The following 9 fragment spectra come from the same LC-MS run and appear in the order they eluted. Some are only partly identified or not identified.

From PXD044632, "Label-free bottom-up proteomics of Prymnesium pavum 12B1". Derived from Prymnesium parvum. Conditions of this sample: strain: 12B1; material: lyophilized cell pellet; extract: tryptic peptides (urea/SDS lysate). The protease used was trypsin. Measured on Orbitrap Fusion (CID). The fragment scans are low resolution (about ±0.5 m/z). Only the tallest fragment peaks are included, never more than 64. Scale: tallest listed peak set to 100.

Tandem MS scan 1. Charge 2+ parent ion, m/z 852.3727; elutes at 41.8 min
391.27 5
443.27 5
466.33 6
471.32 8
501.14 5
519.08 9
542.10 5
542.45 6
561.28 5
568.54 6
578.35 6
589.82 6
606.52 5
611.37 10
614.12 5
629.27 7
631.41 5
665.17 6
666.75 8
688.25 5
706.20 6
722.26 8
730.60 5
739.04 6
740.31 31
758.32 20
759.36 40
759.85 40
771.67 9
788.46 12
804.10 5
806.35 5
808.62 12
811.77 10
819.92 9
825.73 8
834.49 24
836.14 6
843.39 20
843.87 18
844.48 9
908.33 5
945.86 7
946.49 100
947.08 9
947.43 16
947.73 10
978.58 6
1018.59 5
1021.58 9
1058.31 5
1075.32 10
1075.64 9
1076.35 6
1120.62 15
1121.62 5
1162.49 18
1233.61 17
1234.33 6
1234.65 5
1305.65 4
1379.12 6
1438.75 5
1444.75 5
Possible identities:
  PAAC(+57.02)AASEPGC(+57.02)LQTDR	fairly confident
Formula: C67H110N22O26S2
Identified fragments: y3 +TDR (391.27); y4 +Q (519.08); y8 (946.49); y9 +E (1075.64); y10 +S (1162.49); y11 +A (1233.61); b5 (471.32); b6 +A (542.10); b7 +S (629.27); b8 +E (758.32); y14-18^2 (759.36); b7-18 (611.37); b8-18 (740.31); a5 (443.27); parent-18^2 (843.39)

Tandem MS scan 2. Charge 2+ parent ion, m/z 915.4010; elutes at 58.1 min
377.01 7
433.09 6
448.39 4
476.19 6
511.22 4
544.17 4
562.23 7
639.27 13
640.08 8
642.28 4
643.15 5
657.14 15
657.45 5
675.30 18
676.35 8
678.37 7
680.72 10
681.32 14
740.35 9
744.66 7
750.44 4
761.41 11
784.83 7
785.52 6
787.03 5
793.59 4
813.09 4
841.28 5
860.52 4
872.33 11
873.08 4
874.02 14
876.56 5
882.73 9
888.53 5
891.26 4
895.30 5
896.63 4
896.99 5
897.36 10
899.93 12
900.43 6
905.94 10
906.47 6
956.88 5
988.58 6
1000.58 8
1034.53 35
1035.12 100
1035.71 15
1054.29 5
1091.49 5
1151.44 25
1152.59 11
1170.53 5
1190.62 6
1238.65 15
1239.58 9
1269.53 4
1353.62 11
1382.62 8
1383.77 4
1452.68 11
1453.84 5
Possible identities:
  TFQVDSPGDAATSETM(+15.99)R with an M+1 precursor	confident
Formula: C74H117N21O31S
Identified fragments: y5 (639.27); y6 +T (740.35); y8 +AA (882.73); y11 +PGD (1151.44); y12 +S (1238.65); y13 +D (1353.62); y14 +V (1452.68); b4 (476.19); b6 +DS (678.37); b12 (1190.62); b10-18 (1000.58); a4 (448.39); parent-18^2 (905.94); y11 13C (1152.59); y12 13C (1239.58); y14 13C (1453.84)

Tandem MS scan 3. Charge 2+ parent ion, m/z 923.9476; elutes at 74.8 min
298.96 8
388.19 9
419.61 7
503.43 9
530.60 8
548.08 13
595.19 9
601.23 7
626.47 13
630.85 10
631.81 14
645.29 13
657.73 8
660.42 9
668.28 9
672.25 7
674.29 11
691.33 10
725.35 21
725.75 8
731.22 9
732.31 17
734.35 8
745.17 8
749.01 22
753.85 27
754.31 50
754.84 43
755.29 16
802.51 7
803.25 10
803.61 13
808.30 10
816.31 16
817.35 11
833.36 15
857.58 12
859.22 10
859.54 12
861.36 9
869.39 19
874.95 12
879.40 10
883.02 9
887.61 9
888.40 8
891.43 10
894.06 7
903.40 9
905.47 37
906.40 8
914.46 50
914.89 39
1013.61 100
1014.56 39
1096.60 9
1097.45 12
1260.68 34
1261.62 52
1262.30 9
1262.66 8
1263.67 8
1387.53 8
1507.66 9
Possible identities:
  QALM(+15.99)NC(+57.02)VPLASAADAAAR with an M+1 precursor	fairly confident
Formula: C75H128N24O26S2
Identified fragments: y4 (388.19); y7 +AAD (645.29); y8 +S (732.31); y9 +A (803.25); y11 +PL (1013.61); y17^2 (859.54); b6 (734.35); b7 +V (833.36); b7-17 (816.31); b10-18 (1096.60); b10-17 (1097.45); parent-18^2 (914.46); b7-17 13C (817.35); y11 13C (1014.56)

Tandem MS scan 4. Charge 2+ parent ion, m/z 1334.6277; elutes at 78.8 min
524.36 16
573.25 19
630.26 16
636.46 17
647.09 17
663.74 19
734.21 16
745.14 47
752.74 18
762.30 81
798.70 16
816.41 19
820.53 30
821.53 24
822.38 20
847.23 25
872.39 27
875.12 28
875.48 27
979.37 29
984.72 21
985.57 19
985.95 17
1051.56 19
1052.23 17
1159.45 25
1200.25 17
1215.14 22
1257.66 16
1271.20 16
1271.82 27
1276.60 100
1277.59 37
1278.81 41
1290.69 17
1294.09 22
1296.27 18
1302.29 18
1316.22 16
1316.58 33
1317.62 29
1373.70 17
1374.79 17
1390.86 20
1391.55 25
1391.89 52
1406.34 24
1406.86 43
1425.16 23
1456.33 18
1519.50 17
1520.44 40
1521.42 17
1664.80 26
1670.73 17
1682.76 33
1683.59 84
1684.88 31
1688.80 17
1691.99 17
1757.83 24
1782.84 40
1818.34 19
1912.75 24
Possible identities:
  GALATQTLEVYN(+0.98)EPEASAGGASSSAER with an M+1 precursor	leaning
  GALATQTLEVYNEPEASAGGASSSAER with an M+2 precursor	doubtful
Identified fragments (first sequence): y6 (636.46); y11 (979.37); y14 +PEA (1276.60); y16 +N(+0.98)E (1520.44); y17 +Y (1683.59); y18 +V (1782.84); b10 (984.72); b13 +YN(+0.98)E (1391.89); b16 +PEA (1688.80); b6-18 (524.36); b13-18 (1373.70); b16-18 (1670.73); b17-18 (1757.83); y14 13C (1277.59); b13-18 13C (1374.79); y16 13C (1521.42)

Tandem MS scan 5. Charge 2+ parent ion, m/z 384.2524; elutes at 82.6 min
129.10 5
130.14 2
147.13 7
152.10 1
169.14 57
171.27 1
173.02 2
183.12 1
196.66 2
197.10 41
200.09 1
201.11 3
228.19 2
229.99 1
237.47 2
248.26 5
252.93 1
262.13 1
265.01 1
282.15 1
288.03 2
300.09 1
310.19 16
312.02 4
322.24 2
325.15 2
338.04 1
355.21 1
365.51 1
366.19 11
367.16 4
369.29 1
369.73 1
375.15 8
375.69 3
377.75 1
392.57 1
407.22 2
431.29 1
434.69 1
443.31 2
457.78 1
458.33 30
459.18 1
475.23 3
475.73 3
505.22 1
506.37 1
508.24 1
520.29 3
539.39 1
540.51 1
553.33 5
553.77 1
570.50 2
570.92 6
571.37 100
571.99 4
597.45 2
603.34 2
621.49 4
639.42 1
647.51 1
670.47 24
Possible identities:
  PVLPITK	confident
Formula: C37H66N8O9
Identified fragments: y1 +K (147.13); y2 +T (248.26); y4 +PI (458.33); y5 +L (571.37); y6 +V (670.47); b2 +PV (197.10); b3 +L (310.19); b5 +PI (520.29); b6 +T (621.49); y1-18 (129.10); y5-18 (553.33); a2 (169.14); parent-18^2 (375.15); y4 13C (459.18)

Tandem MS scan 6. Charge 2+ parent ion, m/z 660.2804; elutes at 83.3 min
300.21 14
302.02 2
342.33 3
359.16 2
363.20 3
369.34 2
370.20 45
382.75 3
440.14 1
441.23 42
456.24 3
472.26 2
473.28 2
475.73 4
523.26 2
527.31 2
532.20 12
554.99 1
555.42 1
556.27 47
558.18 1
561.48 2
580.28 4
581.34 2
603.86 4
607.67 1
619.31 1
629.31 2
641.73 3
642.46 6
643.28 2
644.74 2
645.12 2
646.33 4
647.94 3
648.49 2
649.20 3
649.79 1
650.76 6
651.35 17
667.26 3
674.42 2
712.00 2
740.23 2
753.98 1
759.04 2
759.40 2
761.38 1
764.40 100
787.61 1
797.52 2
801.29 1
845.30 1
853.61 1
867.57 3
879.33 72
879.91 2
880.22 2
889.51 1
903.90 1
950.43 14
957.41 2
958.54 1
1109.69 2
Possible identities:
  C(+39.99)LLADPSGC(+57.02)SEK	leaning
Identified fragments: y3 +SEK (363.20); y4 +C(+57.02) (523.26); y5 +G (580.28); y6 +S (667.26); y7 +P (764.40); y7^2 (382.75); y8 +D (879.33); y9 +A (950.43); y9^2 (475.73); y10^2 +L (532.20); b3 +C(+39.99)LL (370.20); b4 +A (441.23); b5 +D (556.27); b9 (957.41); y6-18 (649.20); a3 (342.33); parent-18^2 (651.35); b9 13C (958.54)

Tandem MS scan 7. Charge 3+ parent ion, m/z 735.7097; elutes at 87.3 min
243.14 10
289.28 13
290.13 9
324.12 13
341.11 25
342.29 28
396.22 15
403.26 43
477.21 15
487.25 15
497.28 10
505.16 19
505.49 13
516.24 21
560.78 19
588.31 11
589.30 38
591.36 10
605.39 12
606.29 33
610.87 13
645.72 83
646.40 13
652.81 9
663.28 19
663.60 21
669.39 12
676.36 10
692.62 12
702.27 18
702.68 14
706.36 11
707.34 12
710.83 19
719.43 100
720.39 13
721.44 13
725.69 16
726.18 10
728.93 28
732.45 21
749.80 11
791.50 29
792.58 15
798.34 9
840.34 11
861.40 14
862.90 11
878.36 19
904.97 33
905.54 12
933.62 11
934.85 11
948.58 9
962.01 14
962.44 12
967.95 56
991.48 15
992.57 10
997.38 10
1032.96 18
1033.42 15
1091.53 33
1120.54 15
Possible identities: no confident match

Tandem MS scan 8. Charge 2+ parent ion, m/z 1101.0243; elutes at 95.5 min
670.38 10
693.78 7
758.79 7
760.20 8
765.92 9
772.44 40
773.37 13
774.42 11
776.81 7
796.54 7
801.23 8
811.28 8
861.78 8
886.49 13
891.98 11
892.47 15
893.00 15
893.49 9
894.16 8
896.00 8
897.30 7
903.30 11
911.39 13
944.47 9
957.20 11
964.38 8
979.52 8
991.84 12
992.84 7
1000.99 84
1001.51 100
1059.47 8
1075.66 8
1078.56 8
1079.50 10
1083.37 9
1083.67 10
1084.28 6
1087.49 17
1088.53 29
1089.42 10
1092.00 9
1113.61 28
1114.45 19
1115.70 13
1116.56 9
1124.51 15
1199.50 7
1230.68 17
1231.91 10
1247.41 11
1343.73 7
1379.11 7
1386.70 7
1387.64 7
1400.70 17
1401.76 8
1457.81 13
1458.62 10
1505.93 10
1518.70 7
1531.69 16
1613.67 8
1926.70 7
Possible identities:
  SIPEGWMGLDNGPASTAEIQK	confident
Formula: C95H149N25O33S
Identified fragments: y9 (944.47); y10 +G (1001.51); y11 +N (1115.70); y12 +D (1230.68); y13 +L (1343.73); y14 +G (1400.70); y15 +M (1531.69); y19^2 (1000.99); b6 (670.38); b7 +M (801.23); b16 (1613.67); b19 +AEI (1926.70); parent-18^2 (1092.00); y11 13C (1116.56); y14 13C (1401.76)

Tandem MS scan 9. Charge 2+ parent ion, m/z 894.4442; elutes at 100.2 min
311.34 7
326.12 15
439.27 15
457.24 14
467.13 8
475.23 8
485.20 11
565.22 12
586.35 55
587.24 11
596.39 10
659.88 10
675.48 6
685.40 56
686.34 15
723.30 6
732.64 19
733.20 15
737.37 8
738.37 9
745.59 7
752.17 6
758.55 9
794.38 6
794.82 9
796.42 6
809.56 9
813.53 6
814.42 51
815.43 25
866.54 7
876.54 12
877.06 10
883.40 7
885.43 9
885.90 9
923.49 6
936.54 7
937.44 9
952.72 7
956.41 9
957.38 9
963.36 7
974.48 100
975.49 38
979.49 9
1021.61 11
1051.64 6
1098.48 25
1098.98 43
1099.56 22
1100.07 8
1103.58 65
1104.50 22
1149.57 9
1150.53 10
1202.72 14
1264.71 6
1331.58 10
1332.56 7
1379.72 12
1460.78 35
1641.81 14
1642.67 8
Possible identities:
  (+27.99)-TITLEVEPSDSIDNVK	fairly confident
Formula: C76H126N18O31
Identified fragments: y4 (475.23); y6 +SI (675.48); y9 +PSD (974.48); y10 +E (1103.58); y11 +V (1202.72); y12 +E (1331.58); b4 (457.24); b5 +E (586.35); b6 +V (685.40); b7 +E (814.42); b15 (1641.81); y9-18 (956.41); b3-18 (326.12); b4-18 (439.27); b7-18 (796.42); a8 (883.40); parent-18^2 (885.43); b5 13C (587.24); b6 13C (686.34); b7 13C (815.43); y9 13C (975.49); y10 13C (1104.50); y12 13C (1332.56); b15 13C (1642.67)